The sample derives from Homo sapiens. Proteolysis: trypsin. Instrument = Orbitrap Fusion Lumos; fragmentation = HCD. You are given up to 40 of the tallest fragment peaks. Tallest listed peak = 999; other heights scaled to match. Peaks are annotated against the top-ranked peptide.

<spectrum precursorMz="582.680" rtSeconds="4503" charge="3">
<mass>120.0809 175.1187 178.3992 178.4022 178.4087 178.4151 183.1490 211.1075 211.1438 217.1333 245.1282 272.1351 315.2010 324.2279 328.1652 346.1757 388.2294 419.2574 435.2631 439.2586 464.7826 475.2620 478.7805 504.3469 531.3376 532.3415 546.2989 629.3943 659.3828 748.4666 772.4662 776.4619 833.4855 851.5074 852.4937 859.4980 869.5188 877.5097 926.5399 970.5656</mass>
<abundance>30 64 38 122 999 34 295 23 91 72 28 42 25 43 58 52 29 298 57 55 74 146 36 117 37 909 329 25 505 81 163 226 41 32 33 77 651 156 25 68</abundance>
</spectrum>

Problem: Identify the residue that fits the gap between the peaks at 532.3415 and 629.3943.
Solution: The residue matching the gap of 97.0528 is proline (P), residue mass 97.0528.

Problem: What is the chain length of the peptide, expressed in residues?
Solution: It has 13 residues.

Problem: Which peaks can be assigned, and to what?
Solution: 120.0809 -> imm(F), 175.1187 -> y1, 183.1490 -> int LP-CO, 211.1438 -> int LP, 217.1333 -> int PF-CO, 245.1282 -> int PF, 272.1351 -> y2-NH3, 324.2279 -> int PIL, 328.1652 -> int PFT-H2O, 346.1757 -> int PFT, 388.2294 -> y3, 419.2574 -> b1, 435.2631 -> y8++, 475.2620 -> y4, 504.3469 -> a2, 532.3415 -> b2, 546.2989 -> y5, 629.3943 -> b3, 659.3828 -> y6, 748.4666 -> a4, 772.4662 -> y7, 776.4619 -> b4, 851.5074 -> y8-H2O, 852.4937 -> y8-NH3, 859.4980 -> b5-H2O, 869.5188 -> y8, 877.5097 -> b5, 970.5656 -> y9

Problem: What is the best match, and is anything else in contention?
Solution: (tmtpro)-NLPFTPILASVNR (prob. 0.99)

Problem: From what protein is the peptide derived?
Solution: Choline transporter-like protein 1 (SLC44A1, Q8WWI5), residues 422 to 434.

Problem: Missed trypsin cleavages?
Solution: No missed sites.

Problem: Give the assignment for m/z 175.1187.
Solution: m/z 175.1187 represents y1, namely the last residue (R), charge 1+.

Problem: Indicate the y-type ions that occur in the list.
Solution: y1, y3, y4, y5, y6, y7, y8 and y9.